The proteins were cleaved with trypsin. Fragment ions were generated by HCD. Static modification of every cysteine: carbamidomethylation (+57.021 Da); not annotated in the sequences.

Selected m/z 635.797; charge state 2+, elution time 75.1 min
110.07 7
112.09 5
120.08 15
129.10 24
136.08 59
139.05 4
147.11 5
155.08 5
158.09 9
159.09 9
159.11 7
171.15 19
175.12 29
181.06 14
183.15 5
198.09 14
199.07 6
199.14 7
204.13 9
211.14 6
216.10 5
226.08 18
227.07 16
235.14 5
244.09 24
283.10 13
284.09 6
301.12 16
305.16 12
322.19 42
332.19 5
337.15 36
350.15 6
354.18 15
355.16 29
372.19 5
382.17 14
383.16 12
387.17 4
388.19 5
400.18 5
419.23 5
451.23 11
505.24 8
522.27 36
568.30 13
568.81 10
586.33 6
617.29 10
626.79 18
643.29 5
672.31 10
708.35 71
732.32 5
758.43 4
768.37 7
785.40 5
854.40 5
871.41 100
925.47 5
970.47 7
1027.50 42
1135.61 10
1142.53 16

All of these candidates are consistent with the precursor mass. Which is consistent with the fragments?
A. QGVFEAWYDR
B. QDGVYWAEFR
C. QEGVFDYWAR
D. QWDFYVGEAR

Select B (QDGVYWAEFR). Counting the matched b and y ions gives 2 for A, 12 for B, 2 for C and 2 for D.

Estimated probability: 99%
Matched peaks:
- y1, 175.12
- y2, 322.19
- y3, 451.23
- y4, 522.27
- y5, 708.35
- y6, 871.41
- y7, 970.47
- y8, 1027.50
- y9, 1142.53
- b2, 244.09
- b3, 301.12
- b4, 400.18
- y1-NH3, 158.09
- y2-NH3, 305.16
- y4-NH3, 505.24
- b2-H2O, 226.08
- b2-NH3, 227.07
- b3-H2O, 283.10
- b3-NH3, 284.09
- b4-H2O, 382.17
- b4-NH3, 383.16
- a2, 216.10
- a4, 372.19
- parent-H2O(2+), 626.79
- internal YW, 350.15
- internal WAE, 387.17
- immonium R-NH3, 112.09
- immonium F, 120.08
- immonium Y, 136.08
- immonium W, 159.09